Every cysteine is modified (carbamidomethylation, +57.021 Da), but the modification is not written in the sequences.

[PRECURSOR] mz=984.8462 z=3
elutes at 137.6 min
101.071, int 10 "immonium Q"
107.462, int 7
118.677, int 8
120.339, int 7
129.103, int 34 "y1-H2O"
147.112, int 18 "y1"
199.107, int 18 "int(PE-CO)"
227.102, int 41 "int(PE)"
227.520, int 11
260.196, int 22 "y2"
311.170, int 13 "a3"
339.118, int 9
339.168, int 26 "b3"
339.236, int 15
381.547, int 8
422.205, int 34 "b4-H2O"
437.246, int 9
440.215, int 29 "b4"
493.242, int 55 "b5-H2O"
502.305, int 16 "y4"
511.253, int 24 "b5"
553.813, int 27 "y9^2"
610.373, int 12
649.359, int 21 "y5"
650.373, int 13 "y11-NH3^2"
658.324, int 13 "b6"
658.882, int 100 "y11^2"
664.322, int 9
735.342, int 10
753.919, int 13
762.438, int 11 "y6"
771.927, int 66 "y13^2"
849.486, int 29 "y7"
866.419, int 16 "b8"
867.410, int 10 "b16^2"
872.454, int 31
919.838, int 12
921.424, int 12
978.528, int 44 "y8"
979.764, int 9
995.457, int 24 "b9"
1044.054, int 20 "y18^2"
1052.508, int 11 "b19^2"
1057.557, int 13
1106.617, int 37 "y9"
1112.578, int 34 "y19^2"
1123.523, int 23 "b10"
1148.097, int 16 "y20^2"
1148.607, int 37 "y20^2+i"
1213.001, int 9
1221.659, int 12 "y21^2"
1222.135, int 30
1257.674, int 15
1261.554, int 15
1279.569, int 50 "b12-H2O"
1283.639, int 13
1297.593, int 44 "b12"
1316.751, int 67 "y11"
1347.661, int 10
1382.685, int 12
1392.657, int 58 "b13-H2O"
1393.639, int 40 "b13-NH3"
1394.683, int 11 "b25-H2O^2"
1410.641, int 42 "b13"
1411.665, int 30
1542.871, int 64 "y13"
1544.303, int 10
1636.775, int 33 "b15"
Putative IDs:
1. [Gln->pyro-Glu]-QNITAFAHEQSSIPEPLKESIFNQLK (prob. 0.99)
Modified residues: cyclisation to pyroglutamate on the N-terminus
Formula: C133H206N34O42
Error: +4.7 ppm
Bonds covered: 20 of 25
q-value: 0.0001
Protein: Large ribosomal subunit protein uL13m (MRPL23, Q12487)
Protein's organism: Saccharomyces cerevisiae
Residues whose order the peaks leave open: Q1-I3, P14-E15, N23-Q24

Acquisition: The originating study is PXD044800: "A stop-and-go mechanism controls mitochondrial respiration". Sample source (organism): Saccharomyces cerevisiae. The protease here was trypsin. Instrument used: Orbitrap Exploris 480.